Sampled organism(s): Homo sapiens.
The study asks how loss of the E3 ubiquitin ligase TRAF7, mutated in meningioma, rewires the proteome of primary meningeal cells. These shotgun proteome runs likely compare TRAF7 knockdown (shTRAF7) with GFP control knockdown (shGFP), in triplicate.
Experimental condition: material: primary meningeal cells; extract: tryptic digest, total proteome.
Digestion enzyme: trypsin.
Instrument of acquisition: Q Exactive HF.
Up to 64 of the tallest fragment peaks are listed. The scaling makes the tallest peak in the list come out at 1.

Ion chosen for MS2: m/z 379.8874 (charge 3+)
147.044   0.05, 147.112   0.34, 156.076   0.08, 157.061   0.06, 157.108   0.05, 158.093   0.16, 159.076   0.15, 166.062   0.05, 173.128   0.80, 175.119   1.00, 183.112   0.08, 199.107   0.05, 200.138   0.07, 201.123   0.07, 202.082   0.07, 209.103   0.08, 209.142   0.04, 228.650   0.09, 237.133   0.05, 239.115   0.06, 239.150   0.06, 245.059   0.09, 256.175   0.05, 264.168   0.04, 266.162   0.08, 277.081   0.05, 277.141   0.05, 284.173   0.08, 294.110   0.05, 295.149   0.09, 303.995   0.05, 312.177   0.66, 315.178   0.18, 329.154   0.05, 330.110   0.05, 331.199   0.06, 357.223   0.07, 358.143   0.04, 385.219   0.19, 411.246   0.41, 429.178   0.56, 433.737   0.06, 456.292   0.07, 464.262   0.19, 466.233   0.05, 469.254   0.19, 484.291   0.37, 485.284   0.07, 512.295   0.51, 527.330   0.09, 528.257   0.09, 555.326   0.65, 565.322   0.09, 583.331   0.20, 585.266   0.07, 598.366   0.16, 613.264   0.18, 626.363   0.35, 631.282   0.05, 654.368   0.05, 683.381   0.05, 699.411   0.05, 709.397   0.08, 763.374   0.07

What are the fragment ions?
y1-H2O 157.108, y1-NH3 158.093, int(TV-CO) 173.128, y1 175.119, int(TV-H2O) 183.112, int(TV) 201.123, int(VH-CO) 209.142, int(VH) 237.133, b2-NH3 239.150, b2 256.175, y2-NH3 295.149, y2 312.177, a3 357.223, b3 385.219, y3 411.246, a4 456.292, b4 484.291, y4 512.295, a5 527.330, b5 555.326, y5-H2O 565.322, y5 583.331, a6 598.366, b6 626.363, y6 654.368, b7-H2O 709.397

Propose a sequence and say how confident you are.
VREVAATVHR
Estimated confidence: high
Competing matches: none in contention

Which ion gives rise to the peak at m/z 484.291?
The ion b4 accounts for m/z 484.291: the first 4 residues (VREV), charge 1+.

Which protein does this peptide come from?
Condensin-2 complex subunit G2 (NCAPG2, Q86XI2), residues 1101 to 1110.

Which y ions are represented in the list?
y1, y2, y3, y4, y5 and y6.

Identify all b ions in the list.
b2, b3, b4, b5 and b6.